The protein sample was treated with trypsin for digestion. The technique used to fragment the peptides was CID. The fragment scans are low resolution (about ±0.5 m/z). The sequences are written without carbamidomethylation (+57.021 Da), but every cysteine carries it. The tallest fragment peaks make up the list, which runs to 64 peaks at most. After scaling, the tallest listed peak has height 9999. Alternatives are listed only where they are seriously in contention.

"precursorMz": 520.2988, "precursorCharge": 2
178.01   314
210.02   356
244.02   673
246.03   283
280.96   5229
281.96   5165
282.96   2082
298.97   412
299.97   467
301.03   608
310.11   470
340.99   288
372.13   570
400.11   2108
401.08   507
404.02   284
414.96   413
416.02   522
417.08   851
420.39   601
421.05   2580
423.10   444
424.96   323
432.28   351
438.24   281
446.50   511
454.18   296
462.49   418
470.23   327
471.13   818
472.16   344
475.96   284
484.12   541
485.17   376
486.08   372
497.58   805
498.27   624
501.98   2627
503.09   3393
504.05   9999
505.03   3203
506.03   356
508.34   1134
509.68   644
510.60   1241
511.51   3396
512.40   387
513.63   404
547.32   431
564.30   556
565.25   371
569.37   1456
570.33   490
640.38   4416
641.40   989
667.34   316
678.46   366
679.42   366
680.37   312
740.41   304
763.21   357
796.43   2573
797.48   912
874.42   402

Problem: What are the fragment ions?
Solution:
244.02 → b2
301.03 → b3
372.13 → a4
400.11 → b4
471.13 → b5
511.51 → precursor-H2O++
569.37 → y5
570.33 → y5 isotope
640.38 → y6
641.40 → y6 isotope
796.43 → y8
797.48 → y8 isotope

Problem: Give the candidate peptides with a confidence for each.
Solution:
  DQGVAPALLR, 0.99

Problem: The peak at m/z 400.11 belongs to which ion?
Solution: You are looking at b4 at m/z 400.11, which corresponds to the first 4 residues (DQGV), charge 1+.